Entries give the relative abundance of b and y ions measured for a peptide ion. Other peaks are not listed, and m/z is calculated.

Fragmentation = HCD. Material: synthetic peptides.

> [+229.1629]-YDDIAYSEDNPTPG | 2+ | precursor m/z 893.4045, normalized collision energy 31
173.09 100 y2
371.19 9 y4
508.26 6 b2
623.29 26 b3
736.37 29 b4
807.41 60 b5
970.47 47 b6
1057.50 12 b7
1186.55 8 b8
1301.57 29 b9
1415.62 31 b10

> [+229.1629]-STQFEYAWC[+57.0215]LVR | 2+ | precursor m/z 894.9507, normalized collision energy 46
175.12 85 y1
274.19 11 y2
317.20 43 b1
387.27 11 y3
418.25 31 b2
546.31 68 b3
547.30 15 y4
693.38 41 b4
733.38 8 y5
804.42 11 y6
822.42 100 b5
967.48 15 y7
985.48 40 b6
1056.52 21 b7
1096.52 4 y8
1243.59 3 y9
1472.70 1 y11

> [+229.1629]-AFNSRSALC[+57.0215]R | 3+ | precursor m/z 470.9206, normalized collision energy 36
175.12 92 y1
224.62 2 y3^2
260.14 1 y4^2
301.21 29 b1
335.15 20 y2
403.23 27 b5^2
425.22 7 y7^2
446.75 8 b6^2
448.23 16 y3
448.28 31 b2
482.26 45 b7^2
519.27 39 y4
538.81 58 b8^2
555.78 17 y9^2
562.32 42 b3
606.30 100 y5
618.82 36 b9^2
649.35 20 b4
892.48 3 b6
963.52 5 b7

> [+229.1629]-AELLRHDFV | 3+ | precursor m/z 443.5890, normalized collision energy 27
118.09 6 y1
265.15 5 y2
406.76 5 b5^2
430.25 5 b2
450.26 1 y7^2
475.29 7 b6^2
532.81 100 b7^2
543.33 3 b3
606.34 28 b8^2
673.34 1 y5

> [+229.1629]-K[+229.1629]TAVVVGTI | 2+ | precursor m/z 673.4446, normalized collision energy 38
132.10 4 y1
233.15 9 y2
290.17 2 y3
429.79 74 b4^2
479.33 100 b5^2
528.86 39 b6^2
557.37 34 b7^2
587.43 4 b1
607.90 12 b8^2
688.48 2 b2
759.51 6 b3
858.58 12 b4
957.65 11 b5
1056.72 4 b6
1113.74 3 b7

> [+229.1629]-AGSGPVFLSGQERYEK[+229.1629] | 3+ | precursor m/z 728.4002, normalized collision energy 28
120.08 26 imm. F
301.21 58 b1
358.23 19 b2
376.28 71 y1
412.75 100 y4^2
445.26 35 b3
502.28 39 b4
505.32 32 y2
668.38 58 y3
669.86 29 y9^2
698.40 81 b6
743.40 23 y10^2
758.41 52 b13^2
841.46 45 y12^2
845.47 52 b7
869.97 52 y13^2
904.46 52 b15^2
913.49 45 y14^2
942.00 71 y15^2
958.56 23 b8